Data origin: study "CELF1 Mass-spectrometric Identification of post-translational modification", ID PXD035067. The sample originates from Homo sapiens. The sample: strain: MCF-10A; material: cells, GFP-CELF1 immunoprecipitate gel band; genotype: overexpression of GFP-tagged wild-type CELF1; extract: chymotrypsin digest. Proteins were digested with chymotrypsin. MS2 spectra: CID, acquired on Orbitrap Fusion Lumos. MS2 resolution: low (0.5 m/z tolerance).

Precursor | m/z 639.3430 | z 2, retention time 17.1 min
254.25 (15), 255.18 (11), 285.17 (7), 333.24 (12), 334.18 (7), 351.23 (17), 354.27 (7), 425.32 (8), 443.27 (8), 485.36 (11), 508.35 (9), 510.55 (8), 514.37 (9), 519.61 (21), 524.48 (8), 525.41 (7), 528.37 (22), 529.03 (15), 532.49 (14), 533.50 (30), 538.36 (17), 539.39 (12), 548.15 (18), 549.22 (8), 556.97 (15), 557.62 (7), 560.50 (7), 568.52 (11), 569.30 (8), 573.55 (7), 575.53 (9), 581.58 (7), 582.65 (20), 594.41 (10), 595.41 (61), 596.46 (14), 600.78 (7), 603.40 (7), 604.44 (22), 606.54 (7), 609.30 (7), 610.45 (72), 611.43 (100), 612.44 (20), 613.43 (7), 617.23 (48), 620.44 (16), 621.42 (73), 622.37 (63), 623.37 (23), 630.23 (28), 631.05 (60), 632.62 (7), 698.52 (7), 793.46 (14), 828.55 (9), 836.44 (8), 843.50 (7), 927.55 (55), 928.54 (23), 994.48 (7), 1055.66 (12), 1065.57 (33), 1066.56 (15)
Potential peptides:
1. VISNAKNTVQGF	very strong
Modified residues: none
Monoisotopic mass: 1276.6776 Da
Bonds covered: 6 of 11
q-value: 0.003
Species: Homo sapiens
Peptide ends: one end was not made by the enzyme
Ion assignments: {"y3 +QGF": 351.23, "y7": 793.46, "y10 +SNA": 1065.57, "y10(2+)": 533.50, "b5": 485.36, "b8 +KNT": 828.55, "b9 +V": 927.55, "b10 +Q": 1055.66, "b11(2+) +G": 556.97, "y3-H2O": 333.24, "b6-H2O": 595.41, "p-H2O(2+)": 630.23, "b6-H2O+i": 596.46, "b9+i": 928.54, "y10+i": 1066.56}